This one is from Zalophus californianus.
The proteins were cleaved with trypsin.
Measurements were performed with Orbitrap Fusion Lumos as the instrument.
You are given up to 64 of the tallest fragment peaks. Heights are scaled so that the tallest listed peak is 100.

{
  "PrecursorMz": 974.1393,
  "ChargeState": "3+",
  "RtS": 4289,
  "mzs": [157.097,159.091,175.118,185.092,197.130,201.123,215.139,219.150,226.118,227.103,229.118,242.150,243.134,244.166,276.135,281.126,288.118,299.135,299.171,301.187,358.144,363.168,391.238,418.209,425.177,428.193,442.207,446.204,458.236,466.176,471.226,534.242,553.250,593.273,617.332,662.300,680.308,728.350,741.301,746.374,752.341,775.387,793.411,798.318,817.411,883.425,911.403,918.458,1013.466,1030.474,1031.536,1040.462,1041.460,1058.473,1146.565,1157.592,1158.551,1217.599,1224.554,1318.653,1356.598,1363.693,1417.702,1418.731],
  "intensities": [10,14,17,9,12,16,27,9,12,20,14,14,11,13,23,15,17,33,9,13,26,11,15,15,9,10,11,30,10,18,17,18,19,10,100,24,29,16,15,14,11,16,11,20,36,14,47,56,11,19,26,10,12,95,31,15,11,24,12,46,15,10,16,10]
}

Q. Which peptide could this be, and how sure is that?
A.
1) GETHQGMGLFPSNFVTADLTAEPEMIK | 99%

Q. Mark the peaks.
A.
617.332	y5
1058.473	b10
918.458	y8
911.403	b9
1318.653	y12
817.411	y7
299.135	int. PSN
1146.565	y10
446.204	int. FPSN
215.139	int. LT
1031.536	y9
358.144	int. PEM
1217.599	y11
798.318	b8
227.103	int. EP
1030.474	a10
471.226	int. PEMI
288.118	b3
201.123	int. VT
741.301	b7
1356.598	b13
281.126	int. PSN-H2O
391.238	y3
229.118	int. DL
746.374	y6
1041.460	b10-H2O 13C
197.130	int. LT-H2O
1224.554	b12-H2O
752.341	b14^2
157.097	int. PS-CO
1040.462	b10-H2O
185.092	int. PS
425.177	b4

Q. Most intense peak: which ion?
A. m/z: 617.332 | Ion: y5 | Description: the last 5 residues (PEMIK), charge 1+

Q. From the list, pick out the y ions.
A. y3, y5, y6, y7, y8, y9, y10, y11 and y12.